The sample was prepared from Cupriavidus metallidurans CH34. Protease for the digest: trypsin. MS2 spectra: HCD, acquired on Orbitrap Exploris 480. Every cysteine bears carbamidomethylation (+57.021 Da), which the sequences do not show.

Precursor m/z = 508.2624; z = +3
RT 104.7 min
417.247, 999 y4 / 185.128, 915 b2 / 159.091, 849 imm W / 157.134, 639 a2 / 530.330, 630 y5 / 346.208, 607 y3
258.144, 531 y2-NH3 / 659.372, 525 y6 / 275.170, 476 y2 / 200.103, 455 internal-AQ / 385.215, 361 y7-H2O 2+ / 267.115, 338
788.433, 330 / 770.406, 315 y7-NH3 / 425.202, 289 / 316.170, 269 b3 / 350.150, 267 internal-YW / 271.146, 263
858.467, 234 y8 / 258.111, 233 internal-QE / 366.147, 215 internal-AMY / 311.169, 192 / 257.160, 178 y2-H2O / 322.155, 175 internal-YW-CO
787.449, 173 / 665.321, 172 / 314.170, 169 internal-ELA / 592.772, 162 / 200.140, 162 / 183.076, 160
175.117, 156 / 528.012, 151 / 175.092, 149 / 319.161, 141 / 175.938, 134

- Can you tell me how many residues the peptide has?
  13 residues in total.

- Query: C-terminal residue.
  Lysine, K.

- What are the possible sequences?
  LAMYWAQELAAQK
P(correct): 99%
Close rivals: n/a

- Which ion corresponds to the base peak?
  m/z 417.247 = y4; the last 4 residues (AAQK), charge 1+.